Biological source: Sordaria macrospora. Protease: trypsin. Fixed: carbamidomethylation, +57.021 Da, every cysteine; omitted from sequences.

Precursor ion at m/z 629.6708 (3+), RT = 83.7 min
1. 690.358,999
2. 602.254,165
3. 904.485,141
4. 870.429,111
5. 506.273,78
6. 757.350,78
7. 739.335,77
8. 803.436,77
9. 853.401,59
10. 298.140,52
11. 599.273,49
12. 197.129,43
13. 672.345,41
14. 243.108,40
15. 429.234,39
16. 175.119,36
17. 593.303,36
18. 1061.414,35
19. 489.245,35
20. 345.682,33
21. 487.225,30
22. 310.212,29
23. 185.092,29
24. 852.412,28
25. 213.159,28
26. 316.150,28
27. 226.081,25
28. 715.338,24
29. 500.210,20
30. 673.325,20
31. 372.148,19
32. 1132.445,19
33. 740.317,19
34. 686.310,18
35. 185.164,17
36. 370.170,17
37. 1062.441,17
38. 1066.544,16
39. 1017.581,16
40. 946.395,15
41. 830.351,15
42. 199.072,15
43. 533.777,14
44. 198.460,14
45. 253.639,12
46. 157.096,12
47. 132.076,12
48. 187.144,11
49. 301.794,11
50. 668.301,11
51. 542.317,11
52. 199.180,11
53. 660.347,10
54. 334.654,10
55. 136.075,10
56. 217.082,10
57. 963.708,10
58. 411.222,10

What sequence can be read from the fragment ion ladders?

The precursor sits at m/z 629.6708 with charge 3+, so the neutral mass is 1885.991 Da.

From a start of water plus a proton (19.018), the y ions read from the C-terminal end:
y1 175.119: +156.101 = R
y? 506.273: +331.154 = a stretch of undetermined residues
y? 593.303: +87.030 = S
y? 690.358: +97.055 = P
y? 803.436: +113.078 = L/I
y? 904.485: +101.049 = T
y? 1017.581: +113.096 = L/I
What is left from the last y ion to MH+: 869.42 = a stretch of undetermined residues

The b ions, taken from the N-terminus, build up from a proton (1.007):
b2 243.108: +242.101 = a gap, perhaps N + Q
b3 372.148: +129.040 = E
b4 500.210: +128.062 = Q
b5 599.273: +99.063 = V
b6 686.310: +87.037 = S
b7 757.350: +71.040 = A
b8 870.429: +113.079 = L/I

The steps fix [242.101 Da]EQVSALLTLPS[331.154 Da]R, where a mass stands for residues that they leave open. Leu and Ile weigh the same, so both are written L.

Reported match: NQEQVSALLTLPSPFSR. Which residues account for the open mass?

242.101 = NQ (calculated 242.102)
331.154 = PFS (calculated 331.153)
The peptide's calculated mass is 1885.990 Da.

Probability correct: 99%
Peak identities: int PS-CO = 157.096 | y1 = 175.119 | int PS = 185.092 | b2-NH3 = 226.081 | b2 = 243.108 | y4++ = 253.639 | y6++ = 345.682 | b3 = 372.148 | y4-NH3 = 489.245 | b4 = 500.210 | y4 = 506.273 | y5 = 593.303 | b5 = 599.273 | b6-H2O = 668.301 | y6-H2O = 672.345 | y6-NH3 = 673.325 | b6 = 686.310 | y6 = 690.358 | b7-H2O = 739.335 | b7-NH3 = 740.317 | b7 = 757.350 | y7 = 803.436 | b8-H2O = 852.412 | b8-NH3 = 853.401 | b8 = 870.429 | y8 = 904.485 | y9 = 1017.581 | b10-H2O = 1066.544